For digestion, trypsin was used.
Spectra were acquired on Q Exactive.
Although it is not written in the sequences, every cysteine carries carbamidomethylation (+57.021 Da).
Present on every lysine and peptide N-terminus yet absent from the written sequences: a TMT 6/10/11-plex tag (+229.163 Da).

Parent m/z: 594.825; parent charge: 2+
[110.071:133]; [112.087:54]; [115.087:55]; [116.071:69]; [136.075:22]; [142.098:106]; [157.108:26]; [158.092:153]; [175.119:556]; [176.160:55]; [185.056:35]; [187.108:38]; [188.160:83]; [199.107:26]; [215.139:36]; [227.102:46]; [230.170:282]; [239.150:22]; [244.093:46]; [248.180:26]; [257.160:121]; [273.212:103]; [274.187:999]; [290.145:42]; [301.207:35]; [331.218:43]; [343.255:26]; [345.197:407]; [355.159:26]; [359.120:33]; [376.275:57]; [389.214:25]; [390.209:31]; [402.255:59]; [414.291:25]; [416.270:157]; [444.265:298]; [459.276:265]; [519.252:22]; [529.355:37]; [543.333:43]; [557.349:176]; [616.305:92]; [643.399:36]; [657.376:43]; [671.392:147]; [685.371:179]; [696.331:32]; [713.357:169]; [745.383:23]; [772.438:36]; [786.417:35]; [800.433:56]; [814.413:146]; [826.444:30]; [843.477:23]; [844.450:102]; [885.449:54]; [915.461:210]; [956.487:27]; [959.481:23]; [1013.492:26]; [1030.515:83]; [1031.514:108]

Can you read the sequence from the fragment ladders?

The precursor, m/z 594.825 with charge state 2+, has neutral mass 1187.635 Da.

Reading from the C-terminal end, the y series starts at water plus a proton (19.018):
y1 175.119: +156.101 = R
y2 274.187: +99.068 = V
y3 389.214: +115.027 = D
y 745.383: +356.169 = a stretch that the mass alone does not identify
y 844.450: +99.067 = V
From the last y ion to the intact peptide (MH+): 344.19 = D with the terminal +229.16

Here is the b series, read from the N-terminus and starting from a proton (1.007):
b1 345.197: +344.190 = D with the terminal +229.16
b2 444.265: +99.068 = V
b3 557.349: +113.084 = L/I
b4 671.392: +114.043 = N
b5 800.433: +129.041 = E
b6 915.461: +115.028 = D
(MH+ - H2O) less the final b ion: 255.17 = tentatively R + V, order unknown

It matches DVLNEDVR, which is 1187.635 Da by calculation. The masses do not tell L from I, so that choice is not read from the ladders.

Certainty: 0.99
Annotated peaks:
112.087,imm(R-NH3)
157.108,y1-H2O
158.092,y1-NH3
175.119,y1
230.170,whole tag
244.093,internal-NE
257.160,y2-NH3
274.187,y2
345.197,b1
359.120,internal-NED
389.214,y3
416.270,a2
444.265,b2
529.355,a3
557.349,b3
643.399,a4
671.392,b4
745.383,y6
772.438,a5
800.433,b5
826.444,y7-H2O
844.450,y7
915.461,b6